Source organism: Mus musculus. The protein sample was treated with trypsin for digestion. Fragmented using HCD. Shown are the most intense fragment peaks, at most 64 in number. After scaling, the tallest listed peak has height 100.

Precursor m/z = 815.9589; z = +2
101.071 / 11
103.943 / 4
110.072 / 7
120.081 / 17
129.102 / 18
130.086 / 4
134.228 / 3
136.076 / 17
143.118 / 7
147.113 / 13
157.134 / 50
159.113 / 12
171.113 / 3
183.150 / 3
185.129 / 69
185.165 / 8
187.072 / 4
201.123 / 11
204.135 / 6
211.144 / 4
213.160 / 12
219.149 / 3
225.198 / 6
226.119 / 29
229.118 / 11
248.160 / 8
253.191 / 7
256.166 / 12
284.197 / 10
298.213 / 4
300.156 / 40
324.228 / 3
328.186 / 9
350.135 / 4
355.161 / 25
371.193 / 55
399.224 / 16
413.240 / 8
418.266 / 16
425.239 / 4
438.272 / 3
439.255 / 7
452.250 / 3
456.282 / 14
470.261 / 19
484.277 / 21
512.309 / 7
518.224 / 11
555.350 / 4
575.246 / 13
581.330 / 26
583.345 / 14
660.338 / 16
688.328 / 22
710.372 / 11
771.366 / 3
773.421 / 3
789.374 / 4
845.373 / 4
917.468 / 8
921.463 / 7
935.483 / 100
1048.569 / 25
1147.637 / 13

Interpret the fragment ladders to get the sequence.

Charge 2+ and m/z 815.9589 put the neutral mass of the precursor at 1629.903 Da.

y ions: C-terminus first, starting mass water plus a proton (19.018):
y1 147.113: +128.095 = K
y2 248.160: +101.047 = T
y4 418.266: +170.106 = a gap, perhaps A + V, or G + L/I
y5 581.330: +163.064 = Y
y6 710.372: +129.042 = E
y8 935.483: +225.111 = a gap, perhaps P + Q
y9 1048.569: +113.086 = L/I
y10 1147.637: +99.068 = V
Difference between MH+ and the last y ion: 483.27 = an unresolved gap

From a start of one proton (1.007), the b ions read from the N-terminal end:
b2 185.129: +184.122 = a gap, perhaps A + L/I
b3 256.166: +71.037 = A
b4 371.193: +115.027 = D
b5 484.277: +113.084 = L/I
b6 583.345: +99.068 = V

Putting the steps together: [184.122 Da]ADLVL[225.111 Da]EY[170.106 Da]TK. This is not a full sequence. Each L may be isoleucine.

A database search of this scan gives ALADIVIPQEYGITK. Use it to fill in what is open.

AL weighs 184.121, for the gap of 184.122.
PQ weighs 225.111, for the gap of 225.111.
GI weighs 170.106, for the gap of 170.106.
Whole peptide: calculated 1629.898 Da, measured 1629.903.

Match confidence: secure
Assigned peaks: [(101.071, "Imm-Q"), (129.102, "y1-H2O"), (130.086, "y1-NH3"), (136.076, "Imm-Y"), (143.118, "GI-CO internal"), (147.113, "y1"), (157.134, "a2"), (171.113, "GI internal"), (183.150, "IP-CO internal"), (185.129, "b2"), (185.165, "IV-CO internal"), (187.072, "AD internal"), (201.123, "DI-CO internal"), (211.144, "IP internal"), (213.160, "IV internal"), (226.119, "PQ internal"), (229.118, "DI internal"), (248.160, "y2"), (256.166, "b3"), (300.156, "LAD internal"), (328.186, "DIV internal"), (350.135, "EYG internal"), (355.161, "PQE internal"), (371.193, "b4"), (399.224, "ADIV internal"), (413.240, "LADI internal"), (418.266, "y4"), (438.272, "VIPQ internal"), (456.282, "a5"), (484.277, "b5"), (518.224, "PQEY internal"), (555.350, "a6"), (575.246, "PQEYG internal"), (581.330, "y5"), (583.345, "b6"), (688.328, "PQEYGI internal"), (710.372, "y6"), (917.468, "y8-H2O"), (935.483, "y8"), (1048.569, "y9"), (1147.637, "y10")]